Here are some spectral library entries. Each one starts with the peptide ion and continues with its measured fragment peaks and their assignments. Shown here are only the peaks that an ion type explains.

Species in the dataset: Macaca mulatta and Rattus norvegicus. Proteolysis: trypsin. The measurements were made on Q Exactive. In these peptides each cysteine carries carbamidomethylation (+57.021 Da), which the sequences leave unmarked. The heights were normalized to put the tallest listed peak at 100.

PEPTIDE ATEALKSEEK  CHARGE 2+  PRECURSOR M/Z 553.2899
* 129.102 (int. 100) <y_1-H2O>
* 84.081 (int. 55) <immonium K-NH3>
* 147.113 (int. 28) <y_1>
* 86.097 (int. 20) <immonium L/I>
* 130.086 (int. 17) <y_1-NH3>
* 804.444 (int. 15) <y_7>
* 102.055 (int. 15) <immonium E>
* 733.410 (int. 15) <y_6>
* 173.092 (int. 14) <b_2>
* 258.144 (int. 12) <y_2-H2O>
* 933.484 (int. 11) <y_8>
* 284.123 (int. 11) <b_3-H2O>
* 276.155 (int. 11) <y_2>
* 620.323 (int. 10) <y_5>
* 155.081 (int. 9) <b_2-H2O>
* 517.769 (int. 9) <y_9^2>
* 492.232 (int. 9) <y_4>
* 84.045 (int. 9) <immonium E-H2O>
* 145.098 (int. 8) <a_2>
* 544.285 (int. 5) <parent-H2O^2>
* 602.314 (int. 5) <y_5-H2O>
* 373.173 (int. 4) <b_4>
* 101.107 (int. 3) <immonium K>
Estimated confidence: 99%

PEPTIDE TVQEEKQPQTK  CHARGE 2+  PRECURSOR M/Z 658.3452
* 173.128 (int. 100) <a_2>
* 129.102 (int. 72) <y_1-H2O>
* 473.271 (int. 67) <y_4>
* 101.071 (int. 63) <immonium Q>
* 549.775 (int. 33) <y_9-NH3^2>
* 587.265 (int. 33) <b_5>
* 248.160 (int. 25) <y_2>
* 584.303 (int. 22) <y_5-NH3>
* 987.497 (int. 22) <y_8>
* 858.460 (int. 21) <y_7>
* 201.122 (int. 21) <b_2>
* 1115.554 (int. 21) <y_9>
* 147.112 (int. 19) <y_1>
* 843.419 (int. 9) <b_7>
* 357.176 (int. 8) <internal-VQE>
* 1098.523 (int. 8) <y_9-NH3>
* 558.283 (int. 8) <y_9^2>
* 130.087 (int. 7) <y_1-NH3>
* 327.166 (int. 7) <internal-PQT>
Estimated confidence: 99%

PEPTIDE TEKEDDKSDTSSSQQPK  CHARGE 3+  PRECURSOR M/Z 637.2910
* 244.166 (int. 100) <y_2>
* 147.112 (int. 88) <y_1>
* 203.102 (int. 86) <a_2>
* 761.378 (int. 69) <y_7>
* 674.344 (int. 55) <y_6>
* 231.097 (int. 50) <b_2>
* 862.421 (int. 40) <y_8>
* 226.155 (int. 39) <y_2-H2O>
* 1064.477 (int. 34) <y_10>
* 587.317 (int. 22) <y_5>
* 977.458 (int. 19) <y_9>
* 840.382 (int. 19) <y_15^2>
* 776.336 (int. 17) <y_14^2>
* 500.278 (int. 11) <y_4>
* 341.182 (int. 11) <b_3-H2O>
Estimated confidence: 99%

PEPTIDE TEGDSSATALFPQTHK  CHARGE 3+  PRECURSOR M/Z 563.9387
* 129.102 (int. 100) <y_1-H2O>
* 147.112 (int. 57) <y_1>
* 610.330 (int. 50) <y_5>
* 130.086 (int. 40) <y_1-NH3>
* 203.102 (int. 31) <a_2>
* 757.394 (int. 25) <y_6>
* 120.081 (int. 22) <immonium F>
* 231.097 (int. 18) <b_2>
* 941.515 (int. 8) <y_8>
* 1042.558 (int. 8) <y_9>
* 385.218 (int. 4) <y_3>
* 284.170 (int. 4) <y_2>
* 592.322 (int. 3) <y_5-H2O>
* 327.167 (int. 3) <internal-PQT>
Estimated confidence: 99%

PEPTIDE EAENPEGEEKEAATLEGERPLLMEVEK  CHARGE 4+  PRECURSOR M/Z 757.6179
* 862.096 (int. 100) <y_23^3>
* 957.993 (int. 33) <y_17^2>
* 715.371 (int. 31) <y_12^2>
* 857.954 (int. 31) <y_15^2>
* 650.848 (int. 28) <y_11^2>
* 822.435 (int. 28) <y_14^2>
* 226.081 (int. 27) <internal-EN-H2O>
* 893.473 (int. 27) <y_16^2>
* 258.144 (int. 25) <y_2-H2O>
* 312.118 (int. 24) <b_3-H2O>
* 771.910 (int. 23) <y_13^2>
* 276.155 (int. 22) <y_2>
* 786.732 (int. 21) <y_21^3>
* 244.092 (int. 21) <internal-EN>
* 227.102 (int. 18) <internal-PE>
* 284.123 (int. 18) <internal-PEG>
* 375.223 (int. 17) <y_3>
* 426.160 (int. 16) <b_4-H2O>
* 830.080 (int. 16) <y_22^3+i>
* 413.166 (int. 14) <internal-PEGE>
* 900.111 (int. 14) <y_24^3>
* 1087.063 (int. 13) <y_19^2+i>
* 1022.045 (int. 12) <y_18^2>
* 542.207 (int. 12) <internal-PEGEE>
* 1179.600 (int. 12) <y_21^2>
* 670.299 (int. 11) <internal-PEGEEK>
* 829.745 (int. 9) <y_22^3>
* 398.166 (int. 7) <internal-NPEG>
* 330.129 (int. 7) <b_3>
* 1086.567 (int. 7) <y_19^2>
* 1224.500 (int. 6) <b_11-H2O>
* 504.265 (int. 6) <y_4>
* 948.983 (int. 6) <y_17-H2O^2>
* 943.126 (int. 6) <y_25^3>
Estimated confidence: 99%

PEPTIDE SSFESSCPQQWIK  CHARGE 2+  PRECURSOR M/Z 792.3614
* 120.081 (int. 100) <immonium F>
* 799.442 (int. 70) <y_6>
* 1133.536 (int. 52) <y_9>
* 304.128 (int. 36) <b_3-H2O>
* 1046.505 (int. 28) <y_8>
* 277.117 (int. 28) <internal-FE>
* 959.472 (int. 22) <y_7>
* 147.112 (int. 22) <y_1>
* 129.102 (int. 22) <y_1-H2O>
* 354.176 (int. 18) <internal-PQQ>
* 1262.578 (int. 16) <y_10>
* 446.275 (int. 16) <y_3>
* 249.122 (int. 15) <internal-FE-CO>
* 226.117 (int. 13) <internal-PQ>
* 364.149 (int. 13) <internal-SFE>
* 130.086 (int. 13) <y_1-NH3>
* 540.254 (int. 11) <internal-PQQW>
* 574.332 (int. 11) <y_4>
* 260.195 (int. 11) <y_2>
* 322.138 (int. 9) <b_3>
* 175.071 (int. 8) <b_2>
* 451.179 (int. 8) <b_4>
* 433.168 (int. 8) <b_4-H2O>
* 346.139 (int. 7) <internal-SFE-H2O>
* 653.335 (int. 7) <internal-PQQWI>
* 207.112 (int. 7) <internal-SF-CO>
* 557.303 (int. 6) <y_4-NH3>
* 235.106 (int. 6) <internal-SF>
* 147.076 (int. 6) <a_2>
* 1116.510 (int. 5) <y_9-NH3>
* 1244.565 (int. 5) <y_10-H2O>
* 133.043 (int. 4) <immonium C(cam)>
* 520.198 (int. 4) <b_5-H2O>
* 423.185 (int. 4) <a_4>
* 782.411 (int. 3) <y_6-NH3>
* 199.070 (int. 3) <internal-ES-H2O>
* 217.081 (int. 3) <internal-ES>
* 157.060 (int. 3) <b_2-H2O>
* 514.208 (int. 3) <internal-CPQQ>
* 159.091 (int. 3) <immonium W>
* 538.215 (int. 3) <b_5>
* 685.369 (int. 3) <y_5-NH3>
* 942.454 (int. 3) <y_7-NH3>
* 556.323 (int. 3) <y_4-H2O>
Estimated confidence: 99%